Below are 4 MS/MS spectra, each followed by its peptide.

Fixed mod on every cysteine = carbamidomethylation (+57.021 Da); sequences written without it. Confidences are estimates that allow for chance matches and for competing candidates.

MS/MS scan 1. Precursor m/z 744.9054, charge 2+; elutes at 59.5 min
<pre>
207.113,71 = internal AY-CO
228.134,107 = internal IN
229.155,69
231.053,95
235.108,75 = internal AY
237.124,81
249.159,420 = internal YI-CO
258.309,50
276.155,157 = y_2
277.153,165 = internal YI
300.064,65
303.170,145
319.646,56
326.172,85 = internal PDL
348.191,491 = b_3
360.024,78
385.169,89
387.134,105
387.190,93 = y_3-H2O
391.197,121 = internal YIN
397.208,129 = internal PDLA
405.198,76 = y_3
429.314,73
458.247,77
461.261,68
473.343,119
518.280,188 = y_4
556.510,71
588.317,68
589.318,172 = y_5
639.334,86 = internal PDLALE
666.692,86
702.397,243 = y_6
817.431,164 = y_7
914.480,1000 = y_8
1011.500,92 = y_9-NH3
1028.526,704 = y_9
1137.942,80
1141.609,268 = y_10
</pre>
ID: LAYINPDLALEEK 0.99
Molecular formula: C68H109N15O22; Error: +6.1 ppm; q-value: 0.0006; Taxon: Homo sapiens

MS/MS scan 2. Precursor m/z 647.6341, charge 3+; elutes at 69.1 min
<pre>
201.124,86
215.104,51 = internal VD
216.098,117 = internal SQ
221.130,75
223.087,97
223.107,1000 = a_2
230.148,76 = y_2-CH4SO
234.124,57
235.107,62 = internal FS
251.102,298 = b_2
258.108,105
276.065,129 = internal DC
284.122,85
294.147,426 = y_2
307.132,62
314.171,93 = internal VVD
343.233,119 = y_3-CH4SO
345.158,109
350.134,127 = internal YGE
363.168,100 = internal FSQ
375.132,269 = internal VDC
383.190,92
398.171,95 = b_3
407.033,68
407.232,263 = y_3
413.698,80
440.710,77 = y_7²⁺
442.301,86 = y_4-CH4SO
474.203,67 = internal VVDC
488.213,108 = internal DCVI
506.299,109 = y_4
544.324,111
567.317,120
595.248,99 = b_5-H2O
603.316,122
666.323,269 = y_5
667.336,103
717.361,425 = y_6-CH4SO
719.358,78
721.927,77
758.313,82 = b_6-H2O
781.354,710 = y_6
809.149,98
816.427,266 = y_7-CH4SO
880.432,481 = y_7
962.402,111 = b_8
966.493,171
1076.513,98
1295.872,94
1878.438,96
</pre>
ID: SYFSQYGEVVDCVIM(ox)K 0.99
Molecular formula: C86H129N19O28S2; Error: +5.6 ppm; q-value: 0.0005; Taxon: Homo sapiens

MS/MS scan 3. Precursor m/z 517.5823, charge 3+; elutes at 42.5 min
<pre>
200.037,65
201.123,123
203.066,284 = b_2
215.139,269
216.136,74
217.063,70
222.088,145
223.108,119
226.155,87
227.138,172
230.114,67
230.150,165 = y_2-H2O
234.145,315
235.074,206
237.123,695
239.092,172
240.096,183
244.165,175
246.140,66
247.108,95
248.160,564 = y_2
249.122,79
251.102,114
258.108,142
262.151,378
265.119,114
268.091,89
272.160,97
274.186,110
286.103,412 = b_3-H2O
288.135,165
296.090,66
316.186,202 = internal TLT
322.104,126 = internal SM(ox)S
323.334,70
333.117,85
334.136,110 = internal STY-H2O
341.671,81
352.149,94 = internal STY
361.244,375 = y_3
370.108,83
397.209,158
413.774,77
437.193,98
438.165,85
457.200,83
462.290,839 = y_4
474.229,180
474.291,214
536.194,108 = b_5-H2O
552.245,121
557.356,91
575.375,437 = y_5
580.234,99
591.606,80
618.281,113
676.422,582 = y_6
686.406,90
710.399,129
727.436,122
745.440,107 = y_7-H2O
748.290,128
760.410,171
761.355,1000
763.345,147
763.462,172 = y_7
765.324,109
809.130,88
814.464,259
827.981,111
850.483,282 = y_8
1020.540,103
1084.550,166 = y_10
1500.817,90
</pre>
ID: DSTYSM(ox)SSTLTLTK 0.99
Molecular formula: C64H107N15O27S; Error: +4.5 ppm; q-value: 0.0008

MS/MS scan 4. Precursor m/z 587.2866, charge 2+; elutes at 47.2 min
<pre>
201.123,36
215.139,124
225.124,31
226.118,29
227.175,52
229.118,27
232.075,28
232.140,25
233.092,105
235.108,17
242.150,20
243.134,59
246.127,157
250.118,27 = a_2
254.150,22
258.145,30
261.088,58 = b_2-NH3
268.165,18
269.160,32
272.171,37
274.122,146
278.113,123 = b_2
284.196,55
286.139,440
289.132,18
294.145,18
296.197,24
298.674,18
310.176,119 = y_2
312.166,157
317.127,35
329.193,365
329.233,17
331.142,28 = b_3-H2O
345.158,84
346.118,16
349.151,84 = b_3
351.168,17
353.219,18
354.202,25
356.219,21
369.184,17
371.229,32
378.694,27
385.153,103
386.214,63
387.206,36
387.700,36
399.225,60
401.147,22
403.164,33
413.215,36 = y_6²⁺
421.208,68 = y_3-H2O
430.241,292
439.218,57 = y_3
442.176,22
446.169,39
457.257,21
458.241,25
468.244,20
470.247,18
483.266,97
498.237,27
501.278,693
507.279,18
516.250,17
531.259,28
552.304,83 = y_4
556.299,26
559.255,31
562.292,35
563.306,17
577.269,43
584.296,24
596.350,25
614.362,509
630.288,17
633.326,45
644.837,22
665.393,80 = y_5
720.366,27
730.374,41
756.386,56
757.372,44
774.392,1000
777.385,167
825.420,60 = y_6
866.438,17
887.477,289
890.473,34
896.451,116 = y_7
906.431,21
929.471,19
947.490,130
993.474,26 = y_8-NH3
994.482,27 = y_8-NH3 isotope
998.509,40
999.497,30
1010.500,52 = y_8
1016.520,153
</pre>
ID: YNACILEYK 0.90
Molecular formula: C53H80N12O16S; Error: +4.3 ppm; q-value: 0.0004; Taxon: Homo sapiens
Probably co-isolated: GVEICIATPGR, charge 2, m/z 586.81; its peaks: 232.14 (y_2), 286.14 (b_3), 329.19 (y_3), 399.23 (b_4), 430.24 (y_4), 501.28 (y_5), 559.26 (b_5), 614.36 (y_6), 774.39 (y_7), 887.48 (y_8), 1016.52 (y_9)

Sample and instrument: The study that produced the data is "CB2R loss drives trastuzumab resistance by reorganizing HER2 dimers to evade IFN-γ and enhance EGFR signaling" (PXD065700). The sample was prepared from Homo sapiens. Enzyme used for proteolysis: trypsin. Fragmentation was carried out by HCD, with Q Exactive as the instrument.